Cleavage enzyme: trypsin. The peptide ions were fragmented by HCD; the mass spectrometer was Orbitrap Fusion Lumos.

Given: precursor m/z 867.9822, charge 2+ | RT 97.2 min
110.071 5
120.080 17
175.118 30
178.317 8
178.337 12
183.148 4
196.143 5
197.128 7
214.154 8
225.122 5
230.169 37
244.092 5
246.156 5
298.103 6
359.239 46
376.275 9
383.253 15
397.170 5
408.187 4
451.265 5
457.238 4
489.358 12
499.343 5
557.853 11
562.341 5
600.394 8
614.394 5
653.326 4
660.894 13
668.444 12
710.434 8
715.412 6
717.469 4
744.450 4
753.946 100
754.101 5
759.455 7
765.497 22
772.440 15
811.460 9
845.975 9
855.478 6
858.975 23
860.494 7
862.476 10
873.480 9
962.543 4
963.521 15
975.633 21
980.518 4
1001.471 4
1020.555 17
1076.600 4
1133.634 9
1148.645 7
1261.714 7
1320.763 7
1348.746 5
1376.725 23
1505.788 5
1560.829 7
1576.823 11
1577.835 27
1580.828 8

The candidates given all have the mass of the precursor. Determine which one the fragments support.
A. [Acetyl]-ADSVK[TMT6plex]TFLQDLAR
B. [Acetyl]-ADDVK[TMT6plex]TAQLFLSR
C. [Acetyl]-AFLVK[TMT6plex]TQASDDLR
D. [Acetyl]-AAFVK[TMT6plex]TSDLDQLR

Option A: [Acetyl]-ADSVK[TMT6plex]TFLQDLAR.

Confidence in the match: 0.99
Matched peaks: {"120.08": "imm(F)", "175.12": "y1", "230.17": "cleaved tag", "244.09": "int. QD", "246.16": "y2", "298.10": "b3-H2O", "359.24": "y3", "397.17": "b4-H2O", "457.24": "y4-NH3", "660.89": "y9^2", "710.43": "y10^2", "715.41": "y6", "753.95": "y11^2", "772.44": "b5", "811.46": "y12^2", "855.48": "b6-H2O", "858.98": "precursor-H2O^2", "862.48": "y7", "873.48": "b6", "963.52": "y8", "1020.56": "b7", "1133.63": "b8", "1261.71": "b9", "1320.76": "y9", "1376.73": "b10", "1560.83": "b12"}